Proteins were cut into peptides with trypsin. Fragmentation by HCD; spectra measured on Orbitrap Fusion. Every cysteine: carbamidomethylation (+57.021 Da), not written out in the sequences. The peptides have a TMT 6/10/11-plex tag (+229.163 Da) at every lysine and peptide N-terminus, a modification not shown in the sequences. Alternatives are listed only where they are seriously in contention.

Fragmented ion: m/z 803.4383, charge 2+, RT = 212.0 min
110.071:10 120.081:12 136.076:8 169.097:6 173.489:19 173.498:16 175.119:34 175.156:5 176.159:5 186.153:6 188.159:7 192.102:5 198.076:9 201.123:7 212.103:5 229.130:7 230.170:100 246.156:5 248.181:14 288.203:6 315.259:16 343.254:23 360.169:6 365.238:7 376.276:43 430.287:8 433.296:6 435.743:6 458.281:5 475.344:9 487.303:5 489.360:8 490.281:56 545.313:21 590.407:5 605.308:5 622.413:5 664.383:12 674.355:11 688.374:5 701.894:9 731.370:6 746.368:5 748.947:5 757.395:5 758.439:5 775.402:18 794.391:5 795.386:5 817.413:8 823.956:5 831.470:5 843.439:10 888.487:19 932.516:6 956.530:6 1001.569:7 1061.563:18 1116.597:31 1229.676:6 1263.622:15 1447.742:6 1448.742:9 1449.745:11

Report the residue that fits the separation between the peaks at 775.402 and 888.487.
Spacing 113.085 -> leucine or isoleucine (L/I), residue mass 113.084.

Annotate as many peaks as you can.
175.12 is y1; 246.16 is y2; 490.28 is y4; 605.31 is y5; 831.47 is y7; 932.52 is y8; 1061.56 is y9; 1263.62 is y11; 343.25 is b1; 430.29 is b2; 545.31 is b3; 674.36 is b4; 775.40 is b5; 888.49 is b6; 1001.57 is b7; 1116.60 is b8; 1229.68 is b9; 229.13 is y2-NH3; 360.17 is y3-NH3; 757.40 is b5-H2O; 315.26 is a1; 230.17 is cleaved tag

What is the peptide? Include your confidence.
LSDETLLDIMAR, probability 99%

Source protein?
Hexokinase-2 (HKDC1, A0A8D0YV73), residues 31 to 42; number of other genes with the same peptide: 14.